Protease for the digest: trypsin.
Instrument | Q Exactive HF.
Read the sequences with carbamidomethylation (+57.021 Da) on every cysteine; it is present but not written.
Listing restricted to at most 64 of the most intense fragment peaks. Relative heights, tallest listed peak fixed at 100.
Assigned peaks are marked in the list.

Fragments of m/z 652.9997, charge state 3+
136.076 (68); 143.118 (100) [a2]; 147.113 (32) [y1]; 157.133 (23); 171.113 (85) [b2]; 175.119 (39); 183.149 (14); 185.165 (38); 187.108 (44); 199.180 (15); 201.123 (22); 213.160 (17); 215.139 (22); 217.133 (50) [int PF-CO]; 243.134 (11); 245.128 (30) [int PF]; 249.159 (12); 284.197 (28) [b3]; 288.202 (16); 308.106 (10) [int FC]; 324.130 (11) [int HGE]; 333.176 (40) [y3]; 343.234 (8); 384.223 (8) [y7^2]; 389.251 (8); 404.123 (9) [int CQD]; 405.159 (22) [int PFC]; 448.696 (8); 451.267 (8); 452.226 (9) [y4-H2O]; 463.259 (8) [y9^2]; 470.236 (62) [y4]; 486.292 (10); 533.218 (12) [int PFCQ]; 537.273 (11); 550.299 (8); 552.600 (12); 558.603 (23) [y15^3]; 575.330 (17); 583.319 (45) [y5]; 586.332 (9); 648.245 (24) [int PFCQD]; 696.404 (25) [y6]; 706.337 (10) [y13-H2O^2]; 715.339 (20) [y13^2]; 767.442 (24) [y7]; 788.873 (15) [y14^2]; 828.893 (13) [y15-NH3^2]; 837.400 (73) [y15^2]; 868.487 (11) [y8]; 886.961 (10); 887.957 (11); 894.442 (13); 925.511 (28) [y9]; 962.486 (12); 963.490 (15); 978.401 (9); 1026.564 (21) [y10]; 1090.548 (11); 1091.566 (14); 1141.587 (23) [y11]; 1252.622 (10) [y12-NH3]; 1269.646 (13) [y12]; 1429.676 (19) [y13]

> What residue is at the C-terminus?
Lysine, written K.

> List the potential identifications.
GILPFCQDTGTAIIHGEK (confidence 99%)
Likely co-fragmented peptide: LVQNCLWTLR (2+), giving 175.12 (y1) | 213.16 (b2) | 288.20 (y2) | 389.25 (y3) | 575.33 (y4) | 962.49 (y7) | 1090.55 (y8)